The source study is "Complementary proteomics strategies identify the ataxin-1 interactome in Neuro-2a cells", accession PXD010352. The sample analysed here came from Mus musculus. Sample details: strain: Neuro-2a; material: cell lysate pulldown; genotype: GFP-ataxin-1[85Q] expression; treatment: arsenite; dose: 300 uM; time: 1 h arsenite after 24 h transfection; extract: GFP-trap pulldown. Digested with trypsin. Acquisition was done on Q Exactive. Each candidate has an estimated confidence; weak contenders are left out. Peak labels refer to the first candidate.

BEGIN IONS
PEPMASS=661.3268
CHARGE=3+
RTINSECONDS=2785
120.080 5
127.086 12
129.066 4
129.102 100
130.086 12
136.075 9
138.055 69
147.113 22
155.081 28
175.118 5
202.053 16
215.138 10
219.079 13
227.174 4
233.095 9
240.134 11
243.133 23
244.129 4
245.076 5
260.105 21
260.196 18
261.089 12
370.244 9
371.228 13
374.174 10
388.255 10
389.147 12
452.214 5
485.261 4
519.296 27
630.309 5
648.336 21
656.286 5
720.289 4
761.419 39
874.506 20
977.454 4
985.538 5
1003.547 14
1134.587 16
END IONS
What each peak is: 147.113 y1, 260.196 y2, 388.255 y3, 519.296 y4, 648.336 y5, 761.419 y6, 874.506 y7, 1003.547 y8, 1134.587 y9, 219.079 b2, 720.289 b6, 129.102 y1-H2O, 130.086 y1-NH3, 370.244 y3-H2O, 371.228 y3-NH3, 985.538 y8-H2O, 155.081 b2-CH4SO, 656.286 b6-CH4SO, 374.174 internal MEI, 389.147 internal EMQ, 485.261 internal EILE
Top candidate: AM(+15.99)KDEEKMEILEMQLK
Confidence: confident
Modifications: oxidation on M2
Monoisotopic mass: 1980.9570 Da
Bond coverage: 11 of 15
From protein: Tropomyosin alpha-4 chain (Tpm4, Q6IRU2)
Location: 98-113
Neutral mass: 1980.959 Da